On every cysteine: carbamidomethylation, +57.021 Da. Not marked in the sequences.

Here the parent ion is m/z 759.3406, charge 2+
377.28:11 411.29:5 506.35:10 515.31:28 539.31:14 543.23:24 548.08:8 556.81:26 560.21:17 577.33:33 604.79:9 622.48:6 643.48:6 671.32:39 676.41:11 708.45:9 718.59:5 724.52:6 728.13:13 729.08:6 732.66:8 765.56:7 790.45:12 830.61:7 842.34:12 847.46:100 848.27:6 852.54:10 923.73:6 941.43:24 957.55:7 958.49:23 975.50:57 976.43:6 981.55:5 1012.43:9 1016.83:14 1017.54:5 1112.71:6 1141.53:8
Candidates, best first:
  Q(-17.03)YMHQGNVAETTR | moderate, 70%
Precursor neutral mass: 1516.667 Da
Matched peaks: 377.28 (y3) | 506.35 (y4) | 515.31 (a4) | 543.23 (b4) | 556.81 (y10(2+)) | 560.21 (y5-NH3) | 577.33 (y5) | 622.48 (y11(2+)) | 671.32 (b5) | 676.41 (y6) | 790.45 (y7) | 842.34 (b7) | 847.46 (y8) | 848.27 (y8 isotope) | 941.43 (b8) | 957.55 (y9-H2O) | 958.49 (y9-NH3) | 975.50 (y9) | 976.43 (y9 isotope) | 1012.43 (b9) | 1112.71 (y10) | 1141.53 (b10)

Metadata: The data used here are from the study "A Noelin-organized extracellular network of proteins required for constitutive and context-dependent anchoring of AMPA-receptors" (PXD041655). The study's record names Mus musculus and Rattus norvegicus. The sample: method: Orbitrap Elite, nanoLC-MS/MS, CID top-10, positive; genotype: Noelin-1/2/3 triple knockout; treatment: affinity purification with anti-GluA1-4 antibody mix. Protease: trypsin. Fragmentation = CID. Expect fragment mass errors of up to 0.5 m/z.